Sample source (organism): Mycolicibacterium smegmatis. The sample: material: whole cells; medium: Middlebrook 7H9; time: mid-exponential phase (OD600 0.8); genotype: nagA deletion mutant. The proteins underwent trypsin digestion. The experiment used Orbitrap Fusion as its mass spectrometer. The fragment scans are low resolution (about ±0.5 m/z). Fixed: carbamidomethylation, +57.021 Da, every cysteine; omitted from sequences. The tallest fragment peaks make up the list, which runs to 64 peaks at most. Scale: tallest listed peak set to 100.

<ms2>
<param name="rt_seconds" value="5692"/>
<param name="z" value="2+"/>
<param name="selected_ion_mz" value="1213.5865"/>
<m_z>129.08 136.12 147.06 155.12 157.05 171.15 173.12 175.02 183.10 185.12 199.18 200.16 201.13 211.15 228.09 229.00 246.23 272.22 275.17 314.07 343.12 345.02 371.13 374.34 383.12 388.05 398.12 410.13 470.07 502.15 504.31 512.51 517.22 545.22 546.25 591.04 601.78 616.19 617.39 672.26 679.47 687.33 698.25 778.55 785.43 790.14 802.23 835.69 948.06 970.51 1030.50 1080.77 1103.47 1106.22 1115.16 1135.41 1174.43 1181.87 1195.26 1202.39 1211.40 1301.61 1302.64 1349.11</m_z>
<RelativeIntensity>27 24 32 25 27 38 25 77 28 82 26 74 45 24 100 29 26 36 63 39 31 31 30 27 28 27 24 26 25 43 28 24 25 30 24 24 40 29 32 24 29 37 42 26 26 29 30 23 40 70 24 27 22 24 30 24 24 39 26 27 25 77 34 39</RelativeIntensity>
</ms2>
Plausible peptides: {"LAEVDTSYFVGNCPGEAALSGLR": "fairly confident"}
Mass error: +0.0 ppm
Cleavages seen: 9 of 22
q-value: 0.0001
Protein: Probable allantoicase (alc, I7FL39)
Location: 245-267
Protein's organism: Mycolicibacterium smegmatis
Observed mass: 2425.158 Da
Ion assignments:
175.02 → y1+
345.02 → y3+
545.22 → y5+
616.19 → y6+
687.33 → y7+
970.51 → y10+
1301.61 → y13+
185.12 → b2+
314.07 → b3+
698.25 → b7-H2O+
157.05 → a2+ or y1-H2O+
136.12 → imm(Y)
1302.64 → y13+ iso1